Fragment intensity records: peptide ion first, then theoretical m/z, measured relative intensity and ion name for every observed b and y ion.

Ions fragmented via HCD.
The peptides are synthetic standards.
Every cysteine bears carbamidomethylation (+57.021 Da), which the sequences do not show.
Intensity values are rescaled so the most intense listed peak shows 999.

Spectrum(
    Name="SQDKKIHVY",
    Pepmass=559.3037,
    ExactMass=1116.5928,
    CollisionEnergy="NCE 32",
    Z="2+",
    peak_mz=np.array([182.081, 216.098, 281.150, 331.125, 394.245, 418.208, 419.233, 451.758, 468.767, 515.788, 531.293, 587.315, 659.388, 700.399, 787.482, 837.458, 902.509]),
    i=np.array([128, 431, 315, 157, 40, 250, 622, 89, 999, 40, 65, 84, 153, 117, 148, 280, 311]),
    annotation=["y1", "b2", "y2", "b3", "y6²⁺", "y3", "b7²⁺", "y7²⁺", "b8²⁺", "y8²⁺", "y4", "b5", "y5", "b6", "y6", "b7", "y7"]
)

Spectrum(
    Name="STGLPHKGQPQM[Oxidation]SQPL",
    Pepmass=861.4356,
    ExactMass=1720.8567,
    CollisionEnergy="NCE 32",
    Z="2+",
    peak_mz=np.array([189.087, 229.155, 246.108, 359.193, 593.304, 682.343, 721.399, 747.362, 816.392, 906.479, 1131.591, 1363.679, 1493.717]),
    i=np.array([44, 999, 182, 63, 35, 48, 115, 252, 124, 464, 123, 55, 102]),
    annotation=["b2", "y2", "b3", "b4", "b6", "y12²⁺", "b7", "b14²⁺", "y7", "b9", "b11", "y12", "b14"]
)

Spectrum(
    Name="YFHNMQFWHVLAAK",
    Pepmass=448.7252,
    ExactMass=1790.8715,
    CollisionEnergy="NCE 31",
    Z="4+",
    peak_mz=np.array([147.113, 218.150, 224.603, 251.173, 281.624, 289.187, 319.703, 347.144, 402.271, 411.174, 412.742, 431.187, 448.198, 486.277, 494.587, 501.340, 543.610, 550.306, 562.241, 615.826, 638.398, 646.277, 672.848, 693.281, 695.811, 741.377, 821.340, 824.478, 968.408, 971.546, 1099.605, 1154.488]),
    i=np.array([718, 516, 21, 15, 183, 550, 544, 115, 879, 54, 385, 80, 453, 373, 557, 806, 499, 102, 425, 96, 999, 215, 226, 225, 62, 49, 76, 289, 56, 133, 53, 64]),
    annotation=["y1", "y2", "b3²⁺", "y5²⁺", "b4²⁺", "y3", "y6²⁺", "b5²⁺", "y4", "b6²⁺", "y7²⁺", "b9³⁺", "b3", "y8²⁺", "y12³⁺", "y5", "y13³⁺", "y9²⁺", "b4", "y10²⁺", "y6", "b9²⁺", "y11²⁺", "b5", "b10²⁺", "y12²⁺", "b6", "y7", "b7", "y8", "y9", "b8"]
)

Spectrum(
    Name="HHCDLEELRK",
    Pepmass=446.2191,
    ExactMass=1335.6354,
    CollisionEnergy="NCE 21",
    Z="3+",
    peak_mz=np.array([138.066, 147.113, 208.653, 218.082, 273.174, 275.125, 275.595, 303.214, 332.137, 337.695, 394.237, 396.658, 416.298, 435.156, 461.180, 531.766, 545.341, 550.183, 595.772, 600.296, 663.267, 674.383, 787.467, 792.309, 921.352]),
    i=np.array([33, 58, 39, 26, 176, 197, 531, 66, 294, 139, 771, 493, 279, 25, 185, 441, 736, 930, 239, 999, 280, 617, 70, 141, 39]),
    annotation=["b2²⁺", "y1", "y3²⁺", "b3²⁺", "y4²⁺", "b2", "b4²⁺", "y2", "b5²⁺", "y5²⁺", "y6²⁺", "b6²⁺", "y3", "b3", "b7²⁺", "y8²⁺", "y4", "b4", "b9²⁺", "y9²⁺", "b5", "y5", "y6", "b6", "b7"]
)

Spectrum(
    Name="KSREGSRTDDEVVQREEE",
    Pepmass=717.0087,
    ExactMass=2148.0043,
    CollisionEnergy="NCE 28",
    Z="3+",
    peak_mz=np.array([148.060, 216.134, 372.235, 401.220, 509.257, 566.771, 631.292, 680.826, 690.305, 730.360, 789.374, 794.390, 824.874, 888.442, 1017.485, 1132.512, 1348.586]),
    i=np.array([48, 14, 32, 34, 545, 999, 138, 68, 47, 120, 61, 90, 55, 81, 324, 175, 23]),
    annotation=["y1", "b2", "b3", "b7²⁺", "b9²⁺", "b10²⁺", "b11²⁺", "b12²⁺", "y5", "b13²⁺", "y6", "b14²⁺", "y14²⁺", "y7", "y8", "y9", "y11"]
)

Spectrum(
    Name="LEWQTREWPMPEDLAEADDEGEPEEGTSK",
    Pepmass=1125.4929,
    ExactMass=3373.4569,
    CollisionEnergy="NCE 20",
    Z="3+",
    peak_mz=np.array([147.113, 234.145, 243.134, 335.193, 392.214, 429.213, 521.257, 557.272, 565.275, 613.801, 650.299, 658.320, 679.322, 682.278, 746.800, 747.352, 782.318, 792.369, 814.421, 838.860, 849.883, 876.395, 906.425, 933.416, 941.943, 943.463, 1006.465, 1009.421, 1041.983, 1062.459, 1099.497, 1123.468, 1129.542, 1157.010, 1177.485, 1216.508, 1221.531, 1250.042, 1292.512, 1314.563, 1357.636, 1359.080, 1363.550, 1409.603, 1427.611, 1473.633, 1492.132, 1492.592, 1563.629, 1566.672, 1583.731, 1676.713, 1698.758, 1811.842, 1882.879]),
    i=np.array([36, 60, 32, 24, 157, 33, 75, 25, 42, 122, 24, 29, 68, 26, 46, 999, 30, 52, 70, 43, 143, 131, 192, 371, 289, 155, 265, 673, 200, 129, 105, 636, 841, 70, 220, 83, 171, 70, 387, 363, 619, 32, 339, 44, 47, 28, 49, 290, 138, 51, 37, 52, 34, 31, 29]),
    annotation=["y1", "y2", "b2", "y3", "y4", "b3", "y5", "b4", "b8²⁺", "b9²⁺", "y6", "b5", "b10²⁺", "y13²⁺", "y14²⁺", "y7", "y15²⁺", "b12²⁺", "b6", "y16²⁺", "b13²⁺", "y8", "b14²⁺", "y9", "b15²⁺", "b7", "b16²⁺", "y19²⁺", "b17²⁺", "y10", "b18²⁺", "y21²⁺", "b8", "b19²⁺", "y11", "y22²⁺", "b20²⁺", "b21²⁺", "y12", "b22²⁺", "b10", "y24²⁺", "y13", "y25²⁺", "b24²⁺", "y26²⁺", "b25²⁺", "y14", "y15", "y27²⁺", "b12", "y16", "b13", "b14", "b15"]
)

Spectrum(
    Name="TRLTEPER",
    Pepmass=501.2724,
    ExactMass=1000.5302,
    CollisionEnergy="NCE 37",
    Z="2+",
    peak_mz=np.array([175.119, 401.214, 450.749, 472.288, 530.257, 601.330, 631.305, 744.389, 827.426]),
    i=np.array([999, 822, 83, 68, 143, 807, 395, 497, 270]),
    annotation=["y1", "y3", "y7²⁺", "b4", "y4", "b5", "y5", "y6", "b7"]
)

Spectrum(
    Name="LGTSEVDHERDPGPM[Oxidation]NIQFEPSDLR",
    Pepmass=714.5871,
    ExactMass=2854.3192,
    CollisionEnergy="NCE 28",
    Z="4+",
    peak_mz=np.array([171.113, 175.119, 288.203, 294.161, 358.682, 403.230, 432.217, 488.235, 490.262, 496.246, 497.567, 546.579, 552.788, 584.593, 587.315, 620.284, 622.288, 664.974, 683.327, 697.321, 702.330, 716.357, 745.847, 819.365, 839.389, 863.426, 876.386, 895.745, 914.752, 932.928, 991.484, 996.958, 1070.492, 1135.013, 1135.019, 1239.560]),
    i=np.array([66, 46, 267, 273, 8, 21, 16, 14, 61, 21, 5, 67, 12, 174, 999, 56, 114, 53, 16, 67, 26, 209, 9, 172, 15, 457, 527, 17, 29, 266, 227, 283, 86, 61, 61, 38]),
    annotation=["b2", "y1", "y2", "y5²⁺", "y6²⁺", "y3", "y7²⁺", "b5", "y4", "y8²⁺", "b14³⁺", "b15³⁺", "y9²⁺", "b16³⁺", "y5", "b11²⁺", "b17³⁺", "b18³⁺", "y11²⁺", "b13²⁺", "b7", "y6", "b14²⁺", "b15²⁺", "b8", "y7", "b16²⁺", "y23³⁺", "y24³⁺", "b17²⁺", "y8", "b18²⁺", "b19²⁺", "b20²⁺", "y19²⁺", "b11"]
)

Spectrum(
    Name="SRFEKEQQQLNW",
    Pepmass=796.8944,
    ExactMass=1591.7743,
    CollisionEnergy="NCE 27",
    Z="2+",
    peak_mz=np.array([205.097, 244.140, 319.140, 391.209, 432.224, 453.227, 517.257, 520.251, 537.272, 560.283, 581.286, 637.828, 648.346, 688.341, 694.849, 777.389, 816.400, 905.448, 945.442, 1033.506, 1073.537, 1161.565, 1274.649, 1349.648, 1388.692]),
    i=np.array([54, 67, 307, 30, 72, 26, 54, 222, 40, 72, 198, 471, 185, 52, 999, 190, 37, 186, 19, 233, 50, 237, 307, 27, 29]),
    annotation=["y1", "b2", "y2", "b3", "y3", "b7²⁺", "b8²⁺", "b4", "y8²⁺", "y4", "b9²⁺", "b10²⁺", "b5", "y5", "b11²⁺", "b6", "y6", "b7", "y7", "b8", "y8", "b9", "b10", "y10", "b11"]
)

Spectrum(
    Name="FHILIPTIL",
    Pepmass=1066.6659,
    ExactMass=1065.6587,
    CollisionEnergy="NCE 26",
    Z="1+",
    peak_mz=np.array([245.186, 285.135, 398.219, 443.286, 511.303, 556.370, 624.387, 669.455, 721.440, 782.539, 822.487, 935.571]),
    i=np.array([6, 101, 192, 109, 565, 38, 999, 10, 15, 6, 35, 136]),
    annotation=["y2", "b2", "b3", "y4", "b4", "y5", "b5", "y6", "b6", "y7", "b7", "b8"]
)

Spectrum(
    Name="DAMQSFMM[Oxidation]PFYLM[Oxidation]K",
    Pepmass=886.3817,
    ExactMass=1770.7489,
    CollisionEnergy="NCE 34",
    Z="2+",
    peak_mz=np.array([147.113, 187.071, 294.148, 318.112, 407.232, 446.170, 533.202, 570.296, 717.364, 814.417, 961.452, 1092.493, 1239.561, 1326.593]),
    i=np.array([503, 504, 625, 361, 419, 96, 126, 297, 74, 999, 287, 180, 123, 182]),
    annotation=["y1", "b2", "y2", "b3", "y3", "b4", "b5", "y4", "y5", "y6", "y7", "y8", "y9", "y10"]
)

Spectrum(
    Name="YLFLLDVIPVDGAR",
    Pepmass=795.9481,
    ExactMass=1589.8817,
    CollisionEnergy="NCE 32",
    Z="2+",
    peak_mz=np.array([175.119, 277.155, 303.178, 418.204, 424.223, 614.326, 727.410, 826.478, 941.505, 1054.589, 1167.673, 1314.742]),
    i=np.array([209, 973, 843, 93, 468, 787, 460, 512, 999, 734, 268, 274]),
    annotation=["y1", "b2", "y3", "y4", "b3", "y6", "y7", "y8", "y9", "y10", "y11", "y12"]
)